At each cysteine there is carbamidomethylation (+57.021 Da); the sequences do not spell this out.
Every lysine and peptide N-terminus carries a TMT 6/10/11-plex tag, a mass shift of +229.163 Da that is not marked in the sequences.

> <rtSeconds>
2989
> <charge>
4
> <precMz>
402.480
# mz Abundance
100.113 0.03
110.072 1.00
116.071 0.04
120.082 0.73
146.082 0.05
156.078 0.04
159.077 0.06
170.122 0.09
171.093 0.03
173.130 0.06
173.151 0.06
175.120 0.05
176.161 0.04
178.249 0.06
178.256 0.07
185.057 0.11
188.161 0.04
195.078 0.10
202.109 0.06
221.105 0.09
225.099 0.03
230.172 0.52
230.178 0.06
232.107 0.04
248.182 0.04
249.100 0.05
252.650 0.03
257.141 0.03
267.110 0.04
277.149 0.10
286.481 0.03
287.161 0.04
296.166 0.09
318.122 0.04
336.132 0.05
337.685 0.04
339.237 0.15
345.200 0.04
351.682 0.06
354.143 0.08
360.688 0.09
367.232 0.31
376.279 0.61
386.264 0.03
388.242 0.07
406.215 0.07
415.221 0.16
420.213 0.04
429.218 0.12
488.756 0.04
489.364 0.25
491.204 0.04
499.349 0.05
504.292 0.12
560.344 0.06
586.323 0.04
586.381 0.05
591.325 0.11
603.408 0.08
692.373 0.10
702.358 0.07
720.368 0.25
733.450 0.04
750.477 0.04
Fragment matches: imm H at 110.072 | imm F at 120.082 | int(HS) at 225.099 | whole tag at 230.172 | int(EH-H2O) at 249.100 | b2(2+) at 252.650 | int(EH) at 267.110 | b5(3+) at 286.481 | b3-H2O(2+) at 287.161 | b3(2+) at 296.166 | int(HSE-H2O) at 336.132 | a1 at 339.237 | b4-H2O(2+) at 351.682 | int(HSE) at 354.143 | b4(2+) at 360.688 | b1 at 367.232 | y1 at 376.279 | b5-H2O(2+) at 420.213 | b5(2+) at 429.218 | y2 at 489.364 | int(HSEH) at 491.204 | b2 at 504.292 | y3-NH3 at 586.381 | b3 at 591.325 | y3 at 603.408 | a4 at 692.373 | b4-H2O at 702.358 | b4 at 720.368 | y4-NH3 at 733.450 | y4 at 750.477
Peptide call: HHSEHFNIK [99%]
PTMs: only the fixed ones; Calculated monoisotopic mass: 1605.8782 Da; Explained intensity: 72%; Cleavages seen: 8 of 8; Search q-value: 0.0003; Taxon: Desulfitobacterium hafniense; Residues the ladder does not order: none

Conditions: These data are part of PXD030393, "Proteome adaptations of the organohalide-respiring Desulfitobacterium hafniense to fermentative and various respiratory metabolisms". Sample origin: Desulfitobacterium hafniense DCB-2. The sample: strain: DCB-2; material: cells; extract: OFF-Gel peptide fraction; fraction: 10. Proteins were proteolysed with trypsin. These are HCD spectra acquired on Orbitrap Fusion Lumos.